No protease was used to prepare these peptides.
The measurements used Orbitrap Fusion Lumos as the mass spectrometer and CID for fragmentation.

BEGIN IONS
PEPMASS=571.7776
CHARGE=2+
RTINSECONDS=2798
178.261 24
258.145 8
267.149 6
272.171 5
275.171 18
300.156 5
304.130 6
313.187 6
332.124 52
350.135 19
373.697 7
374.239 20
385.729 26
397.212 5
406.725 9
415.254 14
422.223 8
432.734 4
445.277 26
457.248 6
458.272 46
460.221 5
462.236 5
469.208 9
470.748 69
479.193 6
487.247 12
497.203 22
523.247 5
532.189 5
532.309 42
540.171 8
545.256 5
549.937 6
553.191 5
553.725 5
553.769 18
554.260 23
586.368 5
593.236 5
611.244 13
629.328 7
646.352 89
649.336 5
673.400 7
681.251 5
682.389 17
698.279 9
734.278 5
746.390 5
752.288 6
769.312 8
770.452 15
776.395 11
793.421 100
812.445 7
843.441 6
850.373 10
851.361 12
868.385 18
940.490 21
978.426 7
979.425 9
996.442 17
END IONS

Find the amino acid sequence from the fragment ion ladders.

Given a precursor m/z of 571.7776 and a charge of 2+, the neutral mass equals 1141.541 Da.

The y series is read from the C-terminus and starts from water plus a proton (19.018):
y2 275.171: +256.153 = tentatively K + Q, order unknown
y3 374.239: +99.068 = V
y4 445.277: +71.038 = A
y5 532.309: +87.032 = S
y6 646.352: +114.043 = N
y7 793.421: +147.069 = F
y8 940.490: +147.069 = F
Intact peptide (MH+) less the final y ion: 202.06 = tentatively A + M, or C + V, or D + S, order unknown

The b ladder begins at 1.007 (a proton) and is read from the N-terminus:
b? 350.135: +349.128 = tentatively W + Y, order unknown
b? 497.203: +147.068 = F
b? 611.244: +114.041 = N
b? 698.279: +87.035 = S
b? 769.312: +71.033 = A
b? 868.385: +99.073 = V
b? 996.442: +128.057 = Q
From: last b ion; to: whole peptide (MH+ - H2O); difference: 128.10 = K

So far the sequence reads {202.06}FFNSAVQK, with masses in place of the unread parts.

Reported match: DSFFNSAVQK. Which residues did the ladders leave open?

- DS: calculated 202.059, observed 202.06
Peptide mass: 1141.540 Da (calculated).

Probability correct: 0.99
Ions assigned:
- 258.145: y(2)-NH3
- 275.171: y(2)
- 332.124: b(3)-H2O
- 350.135: b(3)
- 374.239: y(3)
- 397.212: y(7) 2+
- 445.277: y(4)
- 462.236: y(8)-NH3 2+
- 469.208: a(4)
- 470.748: y(8) 2+
- 479.193: b(4)-H2O
- 497.203: b(4)
- 532.309: y(5)
- 593.236: b(5)-H2O
- 611.244: b(5)
- 629.328: y(6)-NH3
- 646.352: y(6)
- 681.251: b(6)-NH3
- 698.279: b(6)
- 752.288: b(7)-NH3
- 769.312: b(7)
- 776.395: y(7)-NH3
- 793.421: y(7)
- 850.373: b(8)-H2O
- 851.361: b(8)-NH3
- 868.385: b(8)
- 940.490: y(8)
- 978.426: b(9)-H2O
- 979.425: b(9)-H2O M+1
- 996.442: b(9)